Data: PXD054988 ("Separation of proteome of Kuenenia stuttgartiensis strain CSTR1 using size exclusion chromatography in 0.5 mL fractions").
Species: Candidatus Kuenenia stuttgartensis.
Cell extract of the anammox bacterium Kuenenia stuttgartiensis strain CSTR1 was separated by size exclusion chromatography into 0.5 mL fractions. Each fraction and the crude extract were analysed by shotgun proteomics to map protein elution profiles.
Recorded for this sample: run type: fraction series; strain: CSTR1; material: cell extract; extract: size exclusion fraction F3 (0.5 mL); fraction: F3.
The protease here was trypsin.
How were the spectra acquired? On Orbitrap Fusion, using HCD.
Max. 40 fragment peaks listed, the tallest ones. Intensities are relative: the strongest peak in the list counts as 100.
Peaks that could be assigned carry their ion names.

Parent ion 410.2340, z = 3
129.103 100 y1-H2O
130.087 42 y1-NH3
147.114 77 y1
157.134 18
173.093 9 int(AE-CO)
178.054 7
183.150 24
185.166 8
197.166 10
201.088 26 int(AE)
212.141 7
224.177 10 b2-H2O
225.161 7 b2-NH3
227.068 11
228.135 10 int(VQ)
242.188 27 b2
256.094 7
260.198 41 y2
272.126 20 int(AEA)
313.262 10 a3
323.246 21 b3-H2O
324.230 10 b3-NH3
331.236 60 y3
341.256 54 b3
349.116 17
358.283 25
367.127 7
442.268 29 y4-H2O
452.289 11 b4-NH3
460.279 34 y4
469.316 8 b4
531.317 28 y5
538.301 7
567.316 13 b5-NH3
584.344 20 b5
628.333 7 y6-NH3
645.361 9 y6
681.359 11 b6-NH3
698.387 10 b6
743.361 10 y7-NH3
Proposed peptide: KLVQDNAEALK
Reliability: firm, 99%
Modified residues: none
Calculated monoisotopic mass: 1227.6823 Da
Precursor mass error: -1.7 ppm
Matched intensity: 83%
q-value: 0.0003
Protein's organism: Kuenenia stuttgartiensis
Order not fixed by the main ion series: K1-L2